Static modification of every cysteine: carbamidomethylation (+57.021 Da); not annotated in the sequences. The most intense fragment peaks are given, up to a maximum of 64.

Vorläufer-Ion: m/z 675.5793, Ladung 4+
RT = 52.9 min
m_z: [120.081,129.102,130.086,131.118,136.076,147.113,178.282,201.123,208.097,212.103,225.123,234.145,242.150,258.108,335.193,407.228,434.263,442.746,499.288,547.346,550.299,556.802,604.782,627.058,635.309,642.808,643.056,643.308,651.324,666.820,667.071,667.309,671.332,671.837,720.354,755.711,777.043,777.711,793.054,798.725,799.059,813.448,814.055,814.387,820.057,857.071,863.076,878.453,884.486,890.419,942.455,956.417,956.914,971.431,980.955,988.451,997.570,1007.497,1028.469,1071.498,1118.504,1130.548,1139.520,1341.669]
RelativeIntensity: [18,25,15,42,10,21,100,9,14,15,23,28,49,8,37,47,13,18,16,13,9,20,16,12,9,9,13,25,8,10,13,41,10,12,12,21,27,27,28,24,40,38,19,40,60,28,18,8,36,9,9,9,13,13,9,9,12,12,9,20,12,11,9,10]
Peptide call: LQEANM(ox)RLEQENDDLAHELVTSK
Reliability: almost certain
Bonds covered: 12 of 22; Protein match: Rab GTPase-activating protein 1 (RABGAP1, Q9Y3P9); Residues: 845-867; Organism: Homo sapiens; Measured neutral mass: 2698.288 Da; Order taken from the database: L1-Q2, A4-E11, N12-D13, H17-E18
Fragment ions:
  129.10 y1-H2O
  130.09 y1-NH3
  147.11 y1
  225.12 b2-NH3
  234.15 y2
  242.15 b2
  335.19 y3
  407.23 y7++
  434.26 y4
  442.75 y8++
  499.29 y9++
  547.35 y5
  556.80 y10++
  671.33 y12++
  671.84 y12++ isotope
  777.04 y20+++
  813.45 y7
  820.06 y21+++
  884.49 y8
  997.57 y9
  1341.67 y12

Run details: Sample species: Homo sapiens. Recombinant Rab5a(Q79L, S84BrCO6K)-GTP incubated with VPS34 or complex II; crosslinked product excised from SDS-PAGE gel (~126 kDa), in-gel digested; LC-MS/MS on Orbitrap Fusion Lumos for crosslink identification. Experimental condition: material: SDS-PAGE gel band of crosslinked product (~126 kDa); treatment: crosslinking with Rab5a(Q79L)-GTP carrying BrCO6K at position 84; crosslinking partner: VPS34 complex II. Protein cleavage by trypsin. The instrument in this experiment was Orbitrap Fusion Lumos.